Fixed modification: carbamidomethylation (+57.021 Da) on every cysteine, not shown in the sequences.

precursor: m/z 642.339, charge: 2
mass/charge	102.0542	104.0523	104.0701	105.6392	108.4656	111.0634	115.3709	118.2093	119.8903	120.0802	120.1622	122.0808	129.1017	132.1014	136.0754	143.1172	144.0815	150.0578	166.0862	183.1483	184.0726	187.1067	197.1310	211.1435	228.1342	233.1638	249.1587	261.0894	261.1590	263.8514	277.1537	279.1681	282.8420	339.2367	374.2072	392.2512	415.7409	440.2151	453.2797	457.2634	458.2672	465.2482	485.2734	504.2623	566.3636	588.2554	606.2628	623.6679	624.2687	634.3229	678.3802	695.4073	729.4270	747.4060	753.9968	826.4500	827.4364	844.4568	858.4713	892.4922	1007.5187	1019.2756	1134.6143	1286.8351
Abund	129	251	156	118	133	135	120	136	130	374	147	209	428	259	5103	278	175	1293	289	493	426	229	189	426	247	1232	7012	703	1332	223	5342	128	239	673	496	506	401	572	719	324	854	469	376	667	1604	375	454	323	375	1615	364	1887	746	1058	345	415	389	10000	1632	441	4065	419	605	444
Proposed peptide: YLYPIKNLEM (0.99)
Monoisotopic mass: 1282.6631 Da
Matched intensity: 76%
Protein match: Alpha-N-acetylgalactosaminidase (NAGA, P17050)
Peak assignments: immonium E 102.0542 | immonium M 104.0523 | immonium Y 136.0754 | y_1 150.0578 | int(PI-CO) 183.1483 | int(PI) 211.1435 | int(NL) 228.1342 | a_2 249.1587 | y_2-H2O 261.0894 | b_2 277.1537 | int(PIK) 339.2367 | y_6++ 374.2072 | b_3 440.2151 | int(PIKN) 453.2797 | int(KNLE) 485.2734 | y_8++ 504.2623 | int(PIKNL) 566.3636 | y_5 634.3229 | int(PIKNLE) 695.4073 | y_6 747.4060 | y_7-H2O 826.4500 | y_7-NH3 827.4364 | y_7 844.4568 | b_7 892.4922 | y_8 1007.5187 | b_9 1134.6143

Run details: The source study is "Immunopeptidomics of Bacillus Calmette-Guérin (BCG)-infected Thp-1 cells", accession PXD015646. Sample conditions: organism: Homo sapiens infected with Mycobacterium bovis BCG; strain: THP-1; material: macrophage-like cells (PMA-differentiated); treatment: infection with BCG-GFP; extract: HLA class I-bound peptides (W6/32 immunoprecipitation); fraction: pooled odd HPLC fractions. Take into account that no protease digestion was applied to these peptides. Run on Orbitrap Fusion Lumos.